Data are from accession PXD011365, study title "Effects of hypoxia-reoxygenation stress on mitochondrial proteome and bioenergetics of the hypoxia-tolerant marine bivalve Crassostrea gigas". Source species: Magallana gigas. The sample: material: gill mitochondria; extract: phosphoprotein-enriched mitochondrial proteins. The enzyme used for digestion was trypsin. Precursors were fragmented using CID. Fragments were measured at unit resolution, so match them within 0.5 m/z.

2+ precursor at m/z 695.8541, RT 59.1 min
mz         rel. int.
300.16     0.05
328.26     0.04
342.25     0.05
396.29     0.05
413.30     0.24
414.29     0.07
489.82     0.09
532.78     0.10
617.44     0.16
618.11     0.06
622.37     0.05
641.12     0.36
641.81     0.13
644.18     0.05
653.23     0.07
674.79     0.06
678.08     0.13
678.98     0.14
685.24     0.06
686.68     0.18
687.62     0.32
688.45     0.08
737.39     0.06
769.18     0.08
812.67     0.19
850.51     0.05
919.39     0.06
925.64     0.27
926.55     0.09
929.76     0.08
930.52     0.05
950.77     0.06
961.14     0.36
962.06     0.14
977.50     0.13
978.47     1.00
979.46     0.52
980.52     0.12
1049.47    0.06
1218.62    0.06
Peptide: LNNAPGSN[Deamidated]FVSAAK, probability 50%
Assignments:
| m/z | ion |
|---|---|
| 622.37 | y6 |
| 737.39 | y7 |
| 978.47 | y10 |
| 489.82 | y10^2 |
| 1049.47 | y11 |
| 342.25 | b3 |
| 413.30 | b4 |
| 769.18 | b8 |
| 396.29 | b4-NH3 |
| 686.68 | precursor-H2O^2 |
| 414.29 | b4 isotope |
| 979.46 | y10 isotope |